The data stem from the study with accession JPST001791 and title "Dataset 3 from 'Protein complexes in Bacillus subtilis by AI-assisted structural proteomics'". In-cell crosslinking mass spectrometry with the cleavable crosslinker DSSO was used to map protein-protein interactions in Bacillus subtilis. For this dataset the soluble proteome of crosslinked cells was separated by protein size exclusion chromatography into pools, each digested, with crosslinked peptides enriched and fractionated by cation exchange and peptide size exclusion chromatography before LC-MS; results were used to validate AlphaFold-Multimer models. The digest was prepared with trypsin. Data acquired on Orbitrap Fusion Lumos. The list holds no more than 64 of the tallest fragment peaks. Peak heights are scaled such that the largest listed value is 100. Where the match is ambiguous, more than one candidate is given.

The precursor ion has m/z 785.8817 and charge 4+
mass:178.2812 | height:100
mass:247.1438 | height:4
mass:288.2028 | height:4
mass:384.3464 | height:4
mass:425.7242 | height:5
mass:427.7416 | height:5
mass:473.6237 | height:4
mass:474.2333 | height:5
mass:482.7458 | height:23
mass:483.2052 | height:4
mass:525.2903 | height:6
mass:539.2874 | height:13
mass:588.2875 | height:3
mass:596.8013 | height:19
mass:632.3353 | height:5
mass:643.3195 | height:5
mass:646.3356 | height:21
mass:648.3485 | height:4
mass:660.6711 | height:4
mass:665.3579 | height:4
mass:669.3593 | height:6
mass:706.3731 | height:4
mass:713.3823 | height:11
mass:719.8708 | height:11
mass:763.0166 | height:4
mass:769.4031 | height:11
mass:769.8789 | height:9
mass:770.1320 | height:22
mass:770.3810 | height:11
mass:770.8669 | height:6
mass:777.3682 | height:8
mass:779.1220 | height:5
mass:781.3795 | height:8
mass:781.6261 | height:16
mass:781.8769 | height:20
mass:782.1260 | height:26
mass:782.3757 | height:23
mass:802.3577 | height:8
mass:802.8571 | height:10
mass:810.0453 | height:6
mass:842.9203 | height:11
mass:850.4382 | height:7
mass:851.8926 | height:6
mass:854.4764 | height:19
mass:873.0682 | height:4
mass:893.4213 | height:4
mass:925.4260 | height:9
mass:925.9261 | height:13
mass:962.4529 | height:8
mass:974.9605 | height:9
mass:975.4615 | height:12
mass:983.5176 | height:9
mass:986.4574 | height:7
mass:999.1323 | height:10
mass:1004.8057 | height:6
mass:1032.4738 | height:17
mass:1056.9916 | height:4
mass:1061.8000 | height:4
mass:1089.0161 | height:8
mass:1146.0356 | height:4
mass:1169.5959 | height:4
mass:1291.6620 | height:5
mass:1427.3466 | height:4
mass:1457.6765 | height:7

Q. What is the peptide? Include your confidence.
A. KQDIIDHNIDVFVM[Oxidation]GDDWEGKFDFLK (99%)

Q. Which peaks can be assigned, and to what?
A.
ion	m/z
internal-VF	247.1438
b7 2+	425.7242
y7 2+	427.7416
b8-NH3 2+	474.2333
b8 2+	482.7458
b9 2+	539.2874
b10-NH3 2+	588.2875
b10 2+	596.8013
b11 2+	646.3356
y5	669.3593
b6	713.3823
b12 2+	719.8708
b19 3+	763.0166
b13 2+	769.4031
prec-CH4SO 4+	769.8789
prec-CH4SO 4+ M+1	770.1320
prec-CH4SO 4+ M+2	770.3810
prec-H2O 4+	781.3795
prec-NH3 4+	781.6261
prec-NH3 4+ M+1	781.8769
prec-NH3 4+ M+2	782.1260
prec-NH3 4+ M+3	782.3757
y13 2+	802.3577
y13 2+ M+1	802.8571
y20 3+	810.0453
b14 2+	842.9203
b7	850.4382
y14 2+	851.8926
y7	854.4764
y15-CH4SO 2+	893.4213
y15 2+	925.4260
y15 2+ M+1	925.9261
y16 2+	974.9605
y16 2+ M+1	975.4615
y8	983.5176
b17 2+	986.4574
y25 3+	1004.8057
y17 2+	1032.4738
y18 2+	1089.0161
y19 2+	1146.0356
y9	1169.5959
b11	1291.6620